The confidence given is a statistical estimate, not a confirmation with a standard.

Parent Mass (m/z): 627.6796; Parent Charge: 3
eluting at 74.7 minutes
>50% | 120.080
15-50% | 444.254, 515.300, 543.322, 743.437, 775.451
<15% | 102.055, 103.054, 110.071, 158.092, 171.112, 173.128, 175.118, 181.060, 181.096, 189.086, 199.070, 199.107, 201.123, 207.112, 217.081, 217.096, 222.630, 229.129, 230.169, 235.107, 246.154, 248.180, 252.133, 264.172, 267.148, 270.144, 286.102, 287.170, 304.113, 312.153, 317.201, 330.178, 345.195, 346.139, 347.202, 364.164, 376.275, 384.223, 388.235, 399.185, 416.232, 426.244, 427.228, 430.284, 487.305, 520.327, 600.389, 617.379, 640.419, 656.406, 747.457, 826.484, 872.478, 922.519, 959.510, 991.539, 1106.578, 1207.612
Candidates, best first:
* [TMT6plex]-DAVLFFSESLVPTAR - 99%
Molecular formula: C84[13C]4H138N19[15N]O25 | Calculated monoisotopic mass: 1880.0247 Da | Precursor error: -4.1 ppm | Share of listed intensity explained: 89% | Backbone bonds with an ion: 13 of 14 | From protein: Stalled ribosome sensor GCN1 (Gcn1, E9PVA8) | Measured neutral mass: 1880.017 Da
Assigned peaks:
imm. E: 102.055
imm. F: 120.080
y1-NH3: 158.092
AV internal: 171.112
SL-CO internal: 173.128
y1: 175.118
PT-H2O internal: 181.096
SE-CO internal: 189.086
SE-H2O internal: 199.070
PT internal: 199.107
SL internal: 201.123
FS-CO internal: 207.112
SE internal: 217.081
FS-H2O internal: 217.096
y4²⁺: 222.630
y2-NH3: 229.129
tag ion: 230.169
FS internal: 235.107
y2: 246.154
PTA-H2O internal: 252.133
PTA internal: 270.144
SES-H2O internal: 286.102
SES internal: 304.113
a1: 317.201
y3-NH3: 330.178
b1: 345.195
y3: 347.202
a2: 388.235
b2: 416.232
y4-H2O: 426.244
y4-NH3: 427.228
y4: 444.254
a3: 487.305
b3: 515.300
y5: 543.322
y6: 656.406
y7: 743.437
a5: 747.457
b5: 775.451
y8: 872.478
b6: 922.519
y9: 959.510
b7-H2O: 991.539
y10: 1106.578
b9-H2O: 1207.612

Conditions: Organism(s): Mus musculus. The sample: material: CD4+ T cell blasts; extract: streptavidin affinity purification; mixed: p110δ-AviTag vs control pull-down, unstimulated vs TCR-stimulated. Enzyme: trypsin. Instrument: Q Exactive Plus (fragmentation by HCD).